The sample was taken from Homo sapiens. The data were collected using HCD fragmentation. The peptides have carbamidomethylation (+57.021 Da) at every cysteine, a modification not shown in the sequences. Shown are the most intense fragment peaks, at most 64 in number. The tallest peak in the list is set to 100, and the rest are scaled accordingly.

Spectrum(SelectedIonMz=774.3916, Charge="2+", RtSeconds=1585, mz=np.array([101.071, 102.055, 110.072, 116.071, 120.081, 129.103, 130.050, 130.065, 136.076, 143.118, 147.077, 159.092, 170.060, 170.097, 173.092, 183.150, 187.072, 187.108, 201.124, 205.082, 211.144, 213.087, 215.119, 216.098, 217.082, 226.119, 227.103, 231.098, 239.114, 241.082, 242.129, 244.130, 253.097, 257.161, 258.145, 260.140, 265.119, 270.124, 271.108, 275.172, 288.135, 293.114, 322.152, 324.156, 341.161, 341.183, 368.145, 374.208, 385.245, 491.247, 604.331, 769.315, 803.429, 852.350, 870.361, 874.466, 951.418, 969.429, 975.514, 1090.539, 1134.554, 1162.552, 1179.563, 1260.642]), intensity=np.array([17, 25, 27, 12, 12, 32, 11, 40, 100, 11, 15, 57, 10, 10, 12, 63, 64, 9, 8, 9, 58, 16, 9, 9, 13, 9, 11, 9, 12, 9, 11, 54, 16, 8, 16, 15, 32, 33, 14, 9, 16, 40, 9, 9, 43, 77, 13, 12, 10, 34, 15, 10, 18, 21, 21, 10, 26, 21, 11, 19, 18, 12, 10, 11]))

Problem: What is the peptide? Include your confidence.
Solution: WTAVDTAAQISEQK [0.99]

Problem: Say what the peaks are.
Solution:
| m/z | ion |
|---|---|
| 275.172 | y2 |
| 491.247 | y4 |
| 604.331 | y5 |
| 803.429 | y7 |
| 874.466 | y8 |
| 975.514 | y9 |
| 1090.539 | y10 |
| 1260.642 | y12 |
| 288.135 | b2 |
| 129.103 | y1-H2O |
| 257.161 | y2-H2O |
| 258.145 | y2-NH3 |
| 270.124 | b2-H2O |
| 341.161 | b3-H2O |
| 260.140 | a2 |
| 226.119 | internal TAA-H2O |
| 244.130 | internal TAA |
| 101.071 | imm. Q |
| 102.055 | imm. E |
| 159.092 | imm. W |

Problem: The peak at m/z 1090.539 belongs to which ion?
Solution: The signal at m/z 1090.539 corresponds to y10, namely the last 10 residues (DTAAQISEQK), charge 1+.

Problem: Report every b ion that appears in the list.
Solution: b2.

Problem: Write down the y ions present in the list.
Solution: y2, y4, y5, y7, y8, y9, y10 and y12.